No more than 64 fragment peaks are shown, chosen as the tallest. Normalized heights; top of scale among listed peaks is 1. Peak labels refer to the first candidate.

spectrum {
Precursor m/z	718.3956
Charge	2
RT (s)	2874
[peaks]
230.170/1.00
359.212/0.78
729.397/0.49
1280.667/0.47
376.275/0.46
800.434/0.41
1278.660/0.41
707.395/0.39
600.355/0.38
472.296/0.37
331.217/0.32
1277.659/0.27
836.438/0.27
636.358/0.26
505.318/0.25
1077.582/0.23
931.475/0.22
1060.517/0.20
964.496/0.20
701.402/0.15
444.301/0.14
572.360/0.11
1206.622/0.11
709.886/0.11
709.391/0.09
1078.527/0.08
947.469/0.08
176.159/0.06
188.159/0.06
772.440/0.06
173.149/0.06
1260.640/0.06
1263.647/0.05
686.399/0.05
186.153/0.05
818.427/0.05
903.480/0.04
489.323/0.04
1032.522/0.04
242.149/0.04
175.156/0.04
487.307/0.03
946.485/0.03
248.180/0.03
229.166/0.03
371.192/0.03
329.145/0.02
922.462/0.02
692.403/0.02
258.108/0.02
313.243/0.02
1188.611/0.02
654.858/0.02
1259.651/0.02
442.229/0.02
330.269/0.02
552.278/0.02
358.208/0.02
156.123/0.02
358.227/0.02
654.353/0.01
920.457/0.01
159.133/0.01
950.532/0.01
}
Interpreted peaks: y1 +K(tmt) at 376.275; y2 +E at 505.318; y3 +M at 636.358; y4 +A at 707.395; y5 +E at 836.438; y6 +Q at 964.496; y7 +L at 1077.582; b1 +(tmt)-E at 359.212; b2 +L at 472.296; b3 +Q at 600.355; b4 +E at 729.397; b5 +A at 800.434; b6 +M at 931.475; b7 +E at 1060.517; y2-18 at 487.307; y5-18 at 818.427; y6-18 at 946.485; y6-17 at 947.469; a1 at 331.217; a2 at 444.301; a3 at 572.360; a4 at 701.402; a5 at 772.440; a6 at 903.480; a7 at 1032.522; precursor-18^2+ at 709.391; precursor-17^2+ at 709.886; LQ internal at 242.149; QE internal at 258.108; QEA internal at 329.145; LQE internal at 371.192; LQEA internal at 442.229; cleaved tag at 230.170
Plausible peptides:
- (tmt)-ELQEAMEK(tmt) - very strong
Mods: a TMT 6/10/11-plex tag on the N-terminus and a TMT 6/10/11-plex tag on K8; Theoretical neutral mass: 1434.7794 Da; Cleavages seen: 7 of 7

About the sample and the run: The sample originates from Drosophila melanogaster. Sample details: run type: fraction series; strain: w1118; material: thorax (skeletal muscle), male; mixed conditions: age 1 week and 8 weeks; fraction: 4. Enzyme: trypsin. MS2 spectra: HCD, acquired on Orbitrap Fusion.